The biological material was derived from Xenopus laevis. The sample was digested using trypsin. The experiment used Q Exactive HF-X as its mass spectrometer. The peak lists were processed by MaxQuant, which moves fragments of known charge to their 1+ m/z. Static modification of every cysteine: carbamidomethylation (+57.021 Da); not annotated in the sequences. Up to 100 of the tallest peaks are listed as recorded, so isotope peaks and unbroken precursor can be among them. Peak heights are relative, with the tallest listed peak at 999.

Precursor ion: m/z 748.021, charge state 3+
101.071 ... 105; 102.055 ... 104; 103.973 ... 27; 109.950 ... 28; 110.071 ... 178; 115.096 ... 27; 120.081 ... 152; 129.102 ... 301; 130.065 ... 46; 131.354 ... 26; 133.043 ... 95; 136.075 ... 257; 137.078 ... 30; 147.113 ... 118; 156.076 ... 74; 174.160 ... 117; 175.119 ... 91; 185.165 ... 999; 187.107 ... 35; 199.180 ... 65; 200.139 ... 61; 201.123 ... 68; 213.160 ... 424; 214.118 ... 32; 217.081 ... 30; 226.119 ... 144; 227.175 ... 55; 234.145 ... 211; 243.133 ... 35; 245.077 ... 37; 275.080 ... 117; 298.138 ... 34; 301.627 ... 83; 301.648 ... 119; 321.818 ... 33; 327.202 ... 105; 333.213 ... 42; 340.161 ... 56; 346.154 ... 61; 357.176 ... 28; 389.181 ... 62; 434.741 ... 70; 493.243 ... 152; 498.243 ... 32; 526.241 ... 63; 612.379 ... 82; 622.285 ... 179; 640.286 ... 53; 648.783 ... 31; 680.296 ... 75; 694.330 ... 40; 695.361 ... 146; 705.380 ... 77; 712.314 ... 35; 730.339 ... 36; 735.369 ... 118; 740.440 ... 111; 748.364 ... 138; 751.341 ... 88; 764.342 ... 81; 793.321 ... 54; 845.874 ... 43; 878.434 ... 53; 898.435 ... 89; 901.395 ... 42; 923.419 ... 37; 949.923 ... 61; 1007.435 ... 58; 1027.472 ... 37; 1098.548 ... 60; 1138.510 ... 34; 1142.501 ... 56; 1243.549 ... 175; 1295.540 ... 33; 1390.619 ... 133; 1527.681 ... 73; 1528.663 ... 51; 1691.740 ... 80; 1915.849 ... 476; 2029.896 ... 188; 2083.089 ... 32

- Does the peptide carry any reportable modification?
  No modifications to list.

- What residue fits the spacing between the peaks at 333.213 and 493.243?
  The residue mass of cysteine (C) with carbamidomethylation is 160.031, which matches the gap of 160.030.

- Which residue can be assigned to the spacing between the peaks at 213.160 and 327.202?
  Taking the difference yields 114.042, in agreement with asparagine (N), residue mass 114.043.

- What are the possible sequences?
  1) LVNPQYHFTDEYLECVSK (99%)

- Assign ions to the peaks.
  101.07 is immonium Q; 102.06 is immonium E; 110.07 is immonium H; 120.08 is immonium F; 129.10 is y1-H2O; 133.04 is immonium C(cam); 136.08 is immonium Y; 137.08 is immonium Y isotope; 147.11 is y1; 185.17 is a2; 187.11 is int. VS; 213.16 is b2; 214.12 is int. VN; 217.08 is int. TD; 226.12 is int. PQ; 234.15 is y2; 243.13 is int. LE; 245.08 is int. DE; 327.20 is b3; 333.21 is y3; 340.16 is int. NPQ; 389.18 is int. PQY; 493.24 is y4; 526.24 is int. PQYH; 622.29 is y5; 735.37 is y6; 764.34 is y12²⁺; 845.87 is y13²⁺; 898.44 is y7; 901.40 is y14-NH3²⁺; 949.92 is y15-NH3²⁺; 1027.47 is y8; 1142.50 is y9; 1243.55 is y10; 1390.62 is y11; 1527.68 is y12; 1915.85 is y15; 2029.90 is y16

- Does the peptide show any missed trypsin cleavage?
  None were missed.